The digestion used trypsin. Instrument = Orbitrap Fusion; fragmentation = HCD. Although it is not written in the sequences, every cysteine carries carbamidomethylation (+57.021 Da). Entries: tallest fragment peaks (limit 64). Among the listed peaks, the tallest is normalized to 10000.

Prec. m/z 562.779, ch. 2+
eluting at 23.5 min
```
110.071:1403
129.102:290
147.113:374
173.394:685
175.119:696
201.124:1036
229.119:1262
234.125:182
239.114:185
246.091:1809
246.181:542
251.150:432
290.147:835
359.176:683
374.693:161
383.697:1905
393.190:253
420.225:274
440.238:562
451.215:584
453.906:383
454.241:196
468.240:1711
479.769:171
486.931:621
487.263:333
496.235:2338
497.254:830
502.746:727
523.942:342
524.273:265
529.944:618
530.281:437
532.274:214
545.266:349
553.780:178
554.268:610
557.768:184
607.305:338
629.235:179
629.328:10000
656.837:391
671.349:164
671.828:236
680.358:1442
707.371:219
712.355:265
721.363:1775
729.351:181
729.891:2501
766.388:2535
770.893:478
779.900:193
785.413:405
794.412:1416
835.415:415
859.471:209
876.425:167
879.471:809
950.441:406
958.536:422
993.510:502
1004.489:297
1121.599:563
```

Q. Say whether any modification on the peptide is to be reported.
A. Modifications to report: none.

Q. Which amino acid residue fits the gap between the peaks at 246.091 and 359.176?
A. Here the gap is 113.085, a match for leucine or isoleucine (L/I) with its residue mass of 113.084.

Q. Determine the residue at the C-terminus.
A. Arginine, i.e. R.

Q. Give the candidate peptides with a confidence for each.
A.
1) MNLHPLEDR (prob. 0.99)

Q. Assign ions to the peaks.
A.
  629.328 y5
  766.388 y6
  496.235 b4
  383.697 y6^2
  246.091 b2
  468.240 a4
  110.071 imm. H
  290.147 y2
  879.471 y7
  175.119 y1
  359.176 b3
  554.268 precursor-NH3^2
  440.238 y7^2
  993.510 y8
  251.150 internal LH
  835.415 b7
  950.441 b8
  532.274 y4
  553.780 precursor-H2O^2
  374.693 y6-H2O^2

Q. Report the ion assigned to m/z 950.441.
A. mz=950.441; ion=b8; description=the first 8 residues (MNLHPLED), charge 1+

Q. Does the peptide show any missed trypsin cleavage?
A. None were missed.